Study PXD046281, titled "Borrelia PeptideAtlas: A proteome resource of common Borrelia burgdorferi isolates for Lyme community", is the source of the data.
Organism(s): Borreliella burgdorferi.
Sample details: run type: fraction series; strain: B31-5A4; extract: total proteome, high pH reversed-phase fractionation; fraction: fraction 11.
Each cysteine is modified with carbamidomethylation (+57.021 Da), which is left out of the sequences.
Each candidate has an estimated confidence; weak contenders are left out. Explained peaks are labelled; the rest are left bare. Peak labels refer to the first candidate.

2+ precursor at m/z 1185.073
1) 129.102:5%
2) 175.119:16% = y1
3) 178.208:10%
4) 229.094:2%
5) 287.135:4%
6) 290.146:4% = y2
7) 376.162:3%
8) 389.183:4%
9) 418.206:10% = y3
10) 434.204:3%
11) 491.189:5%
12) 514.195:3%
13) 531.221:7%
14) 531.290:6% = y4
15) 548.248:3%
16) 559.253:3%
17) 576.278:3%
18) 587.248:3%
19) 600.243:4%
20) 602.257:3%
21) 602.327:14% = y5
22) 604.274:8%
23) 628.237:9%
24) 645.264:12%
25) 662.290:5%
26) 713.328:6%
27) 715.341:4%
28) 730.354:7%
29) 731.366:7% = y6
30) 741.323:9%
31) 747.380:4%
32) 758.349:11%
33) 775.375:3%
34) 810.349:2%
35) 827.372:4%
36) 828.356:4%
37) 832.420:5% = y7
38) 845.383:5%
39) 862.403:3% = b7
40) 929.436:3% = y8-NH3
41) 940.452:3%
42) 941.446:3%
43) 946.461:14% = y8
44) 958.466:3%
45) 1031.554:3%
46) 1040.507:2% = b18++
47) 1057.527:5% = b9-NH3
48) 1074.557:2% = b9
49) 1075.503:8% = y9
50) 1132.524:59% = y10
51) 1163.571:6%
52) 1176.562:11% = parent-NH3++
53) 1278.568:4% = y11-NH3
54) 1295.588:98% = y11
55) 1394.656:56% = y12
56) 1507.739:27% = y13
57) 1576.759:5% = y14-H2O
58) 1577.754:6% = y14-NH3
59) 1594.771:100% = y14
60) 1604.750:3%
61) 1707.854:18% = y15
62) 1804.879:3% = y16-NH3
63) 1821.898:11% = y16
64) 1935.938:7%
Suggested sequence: (+42.01)-KDFN(+0.98)NISLVYGENTEAIQDR (90%)
PTMs: acetylation on the N-terminus and deamidation on N4
Molecular formula: C102H157N27O38
Share of listed intensity explained: 73%
Bonds covered: 16 of 19
Precursor neutral mass: 2368.131 Da
Stretches of unproven order: K1-N4